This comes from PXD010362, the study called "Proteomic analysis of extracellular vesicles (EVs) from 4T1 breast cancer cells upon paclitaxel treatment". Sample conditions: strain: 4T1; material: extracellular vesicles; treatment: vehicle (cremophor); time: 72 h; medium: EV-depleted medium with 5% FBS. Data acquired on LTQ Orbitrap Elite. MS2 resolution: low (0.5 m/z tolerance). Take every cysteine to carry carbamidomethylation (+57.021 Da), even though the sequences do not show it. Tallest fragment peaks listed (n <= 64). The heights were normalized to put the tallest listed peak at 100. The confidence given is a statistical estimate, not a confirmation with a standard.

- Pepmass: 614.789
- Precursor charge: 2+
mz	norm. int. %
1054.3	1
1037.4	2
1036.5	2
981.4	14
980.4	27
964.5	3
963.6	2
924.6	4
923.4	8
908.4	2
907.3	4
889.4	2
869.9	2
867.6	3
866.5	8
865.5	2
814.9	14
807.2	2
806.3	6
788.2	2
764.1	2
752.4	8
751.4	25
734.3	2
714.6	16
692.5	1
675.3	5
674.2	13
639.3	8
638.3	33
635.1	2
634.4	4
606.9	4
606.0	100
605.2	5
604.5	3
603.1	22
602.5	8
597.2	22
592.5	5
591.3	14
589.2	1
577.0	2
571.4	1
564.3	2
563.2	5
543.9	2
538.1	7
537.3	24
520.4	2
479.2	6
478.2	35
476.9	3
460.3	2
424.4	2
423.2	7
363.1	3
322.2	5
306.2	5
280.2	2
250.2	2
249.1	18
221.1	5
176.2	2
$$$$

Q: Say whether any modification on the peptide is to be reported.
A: Yes (ammonia loss on the N-terminus).

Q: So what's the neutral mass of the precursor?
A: In daltons, 1227.563, from (m/z − 1.00728) × 2.

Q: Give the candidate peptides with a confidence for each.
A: [Ammonia-loss]-QHGGDLTNTFR, very high, 99%

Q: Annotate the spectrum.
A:
m/z 322.2: y2
m/z 423.2: y3
m/z 537.3: y4
m/z 638.3: y5
m/z 751.4: y6
m/z 866.5: y7
m/z 923.4: y8
m/z 980.4: y9
m/z 249.1: b2
m/z 306.2: b3
m/z 363.1: b4
m/z 478.2: b5
m/z 591.3: b6
m/z 806.3: b8
m/z 907.3: b9
m/z 734.3: y6-NH3
m/z 674.2: b7-H2O
m/z 788.2: b8-H2O
m/z 889.4: b9-H2O
m/z 1036.5: b10-H2O
m/z 1037.4: b10-NH3
m/z 221.1: a2
m/z 563.2: a6
m/z 606.0: parent-H2O^2
m/z 424.4: y3 iso1
m/z 479.2: b5 iso1
m/z 538.1: y4 iso1
m/z 639.3: y5 iso1
m/z 752.4: y6 iso1
m/z 807.2: b8 iso1
m/z 867.6: y7 iso1
m/z 908.4: b9 iso1
m/z 924.6: y8 iso1
m/z 981.4: y9 iso1